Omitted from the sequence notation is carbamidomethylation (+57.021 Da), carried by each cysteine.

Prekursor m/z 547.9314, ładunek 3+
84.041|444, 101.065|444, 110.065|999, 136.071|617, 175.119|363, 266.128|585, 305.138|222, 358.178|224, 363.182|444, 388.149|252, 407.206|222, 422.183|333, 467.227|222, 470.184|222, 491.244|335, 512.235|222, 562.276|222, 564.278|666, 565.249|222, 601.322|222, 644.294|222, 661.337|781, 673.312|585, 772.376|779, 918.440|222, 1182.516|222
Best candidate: QAPQHQYQPPYER
ID confidence: very high
Formula: C73H104N22O22; Measured neutral mass: 1640.772 Da; Order not fixed by the main ion series: Q1-P3, Q4-H5, Q6-Q8, Y11-E12
Fragment assignments: 175.119 [y1]; 467.227 [y3]; 564.278 [y4]; 661.337 [y5]; 673.312 [y10++]; 562.276 [b5]; 644.294 [y5-NH3]; 772.376 [y6-NH3]; 407.206 [b4-H2O]; 358.178 [int(PPY)]

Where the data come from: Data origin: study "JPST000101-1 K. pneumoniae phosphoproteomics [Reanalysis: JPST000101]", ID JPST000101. Origin (species): Klebsiella pneumoniae. Phosphoproteomics of bacteria using a phosphopeptide enrichment protocol designed to identify over 1000 phosphopeptides from a single bacterial sample, used to define serine/threonine phosphorylation motifs. Enzymatic digestion was performed using trypsin. Measurements were performed with TripleTOF 5600 as the instrument.